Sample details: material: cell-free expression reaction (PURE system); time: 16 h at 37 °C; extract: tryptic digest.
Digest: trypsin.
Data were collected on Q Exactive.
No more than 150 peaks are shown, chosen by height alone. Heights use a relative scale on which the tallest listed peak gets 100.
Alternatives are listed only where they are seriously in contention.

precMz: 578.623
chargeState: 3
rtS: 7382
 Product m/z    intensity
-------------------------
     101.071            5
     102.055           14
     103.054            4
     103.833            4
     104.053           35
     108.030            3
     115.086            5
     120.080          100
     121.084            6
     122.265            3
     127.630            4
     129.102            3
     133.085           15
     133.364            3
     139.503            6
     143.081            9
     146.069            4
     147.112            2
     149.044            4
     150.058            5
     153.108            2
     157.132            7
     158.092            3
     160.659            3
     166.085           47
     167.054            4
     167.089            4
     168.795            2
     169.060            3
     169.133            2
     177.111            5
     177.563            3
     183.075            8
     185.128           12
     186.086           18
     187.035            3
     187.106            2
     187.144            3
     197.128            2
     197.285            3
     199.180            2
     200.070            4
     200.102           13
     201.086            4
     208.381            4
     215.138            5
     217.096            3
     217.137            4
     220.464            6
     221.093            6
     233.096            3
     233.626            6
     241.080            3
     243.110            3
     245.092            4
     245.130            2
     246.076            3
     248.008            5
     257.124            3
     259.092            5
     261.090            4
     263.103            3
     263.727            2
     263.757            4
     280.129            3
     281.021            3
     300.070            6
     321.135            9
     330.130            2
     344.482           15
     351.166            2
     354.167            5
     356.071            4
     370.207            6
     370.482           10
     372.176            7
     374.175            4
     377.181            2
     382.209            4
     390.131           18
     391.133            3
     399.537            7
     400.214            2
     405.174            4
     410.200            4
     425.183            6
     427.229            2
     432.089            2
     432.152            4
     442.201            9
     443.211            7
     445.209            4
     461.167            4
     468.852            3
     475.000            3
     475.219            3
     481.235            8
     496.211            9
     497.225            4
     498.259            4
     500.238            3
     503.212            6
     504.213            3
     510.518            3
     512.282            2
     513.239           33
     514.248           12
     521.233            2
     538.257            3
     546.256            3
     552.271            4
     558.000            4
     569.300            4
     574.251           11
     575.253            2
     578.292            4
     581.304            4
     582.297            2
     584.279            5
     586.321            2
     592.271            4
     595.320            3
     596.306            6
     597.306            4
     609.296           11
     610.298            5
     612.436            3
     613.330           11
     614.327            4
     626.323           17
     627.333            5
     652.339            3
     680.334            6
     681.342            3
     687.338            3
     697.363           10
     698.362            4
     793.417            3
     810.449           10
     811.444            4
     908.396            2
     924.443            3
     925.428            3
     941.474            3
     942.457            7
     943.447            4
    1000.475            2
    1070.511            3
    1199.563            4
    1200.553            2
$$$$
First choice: AQQNAIALMEEIAANF
P(correct): 0.99
Modified residues: none
Calculated monoisotopic mass: 1732.8454 Da
Share of listed intensity explained: 57%
Bonds covered: 12 of 15
Protein: Glycerol-3-phosphate acyltransferase (plsB, P58130)
Residues: 244-259
Peak annotations: 166.085 [y1 +F] | 280.129 [y2 +N] | 351.166 [y3 +A] | 200.102 [b2 +AQ] | 442.201 [b4 +QN] | 513.239 [b5 +A] | 626.323 [b6 +I] | 697.363 [b7 +A] | 810.449 [b8 +L] | 941.474 [b9 +M] | 1070.511 [b10 +E] | 1199.563 [b11 +E] | 263.103 [y2-NH3] | 405.174 [y4-NH3] | 183.075 [b2-NH3] | 425.183 [b4-NH3] | 496.211 [b5-NH3] | 609.296 [b6-NH3] | 680.334 [b7-NH3] | 793.417 [b8-NH3] | 924.443 [b9-NH3] | 115.086 [int AA-CO] | 143.081 [int AA] | 157.132 [int AI-CO] | 158.092 [int NA-CO] | 185.128 [int AI] | 186.086 [int NA] | 217.137 [int LM-CO] | 233.096 [int ME-CO] | 241.080 [int EE-H2O] | 243.110 [int QN] | 245.130 [int LM] | 257.124 [int QQ] | 259.092 [int EE] | 261.090 [int ME] | 354.167 [int EEI-H2O] | 370.207 [int NAIA] | 372.176 [int EEI] | 374.175 [int LME] | 390.131 [int MEE] | 427.229 [int QNAI] | 443.211 [int EEIA] | 445.209 [int ALME] | 503.212 [int LMEE] | 101.071 [Imm-Q] | 102.055 [Imm-E] | 104.053 [Imm-M] | 120.080 [Imm-F] | 121.084 [Imm-F 13C] | 167.089 [y1 13C] | 391.133 [int MEE 13C] | 504.213 [int LMEE 13C] | 610.298 [b6-NH3 13C] | 681.342 [b7-NH3 13C] | 698.362 [b7 13C]